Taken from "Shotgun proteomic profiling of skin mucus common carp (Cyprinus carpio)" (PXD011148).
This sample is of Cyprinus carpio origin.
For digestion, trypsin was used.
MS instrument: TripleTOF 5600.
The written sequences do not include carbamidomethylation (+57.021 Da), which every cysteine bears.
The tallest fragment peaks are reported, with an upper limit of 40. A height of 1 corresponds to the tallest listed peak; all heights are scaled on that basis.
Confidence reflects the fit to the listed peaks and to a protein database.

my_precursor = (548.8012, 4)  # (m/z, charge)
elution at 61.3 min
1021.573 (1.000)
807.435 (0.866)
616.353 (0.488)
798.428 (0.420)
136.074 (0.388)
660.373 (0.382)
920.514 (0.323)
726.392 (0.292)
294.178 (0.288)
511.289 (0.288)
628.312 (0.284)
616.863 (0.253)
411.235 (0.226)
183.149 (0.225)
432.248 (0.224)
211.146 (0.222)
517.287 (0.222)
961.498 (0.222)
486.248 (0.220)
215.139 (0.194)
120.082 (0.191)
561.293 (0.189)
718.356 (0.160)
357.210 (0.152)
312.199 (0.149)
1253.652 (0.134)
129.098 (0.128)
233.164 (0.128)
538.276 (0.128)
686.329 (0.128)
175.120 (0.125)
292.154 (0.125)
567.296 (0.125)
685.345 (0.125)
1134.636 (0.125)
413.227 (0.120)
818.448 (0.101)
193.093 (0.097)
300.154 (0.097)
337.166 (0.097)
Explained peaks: 120.08 -> imm F | 136.07 -> imm Y | 175.12 -> y1 | 215.14 -> internal IT | 357.21 -> internal VEK | 411.24 -> y10^3 | 432.25 -> y3 | 511.29 -> y8^2 | 561.29 -> y4 | 616.35 -> y10^2 | 628.31 -> b5 | 660.37 -> y5 | 726.39 -> y12^2 | 798.43 -> b7 | 807.44 -> y6 | 920.51 -> y7 | 961.50 -> b8 | 1021.57 -> y8 | 1134.64 -> y9
Best match: KHSQFIGYPITLFVEKER
ID confidence: 99%
Theoretical neutral mass: 2191.1790 Da
Explained intensity: 66%
Backbone bonds with an ion: 12 of 17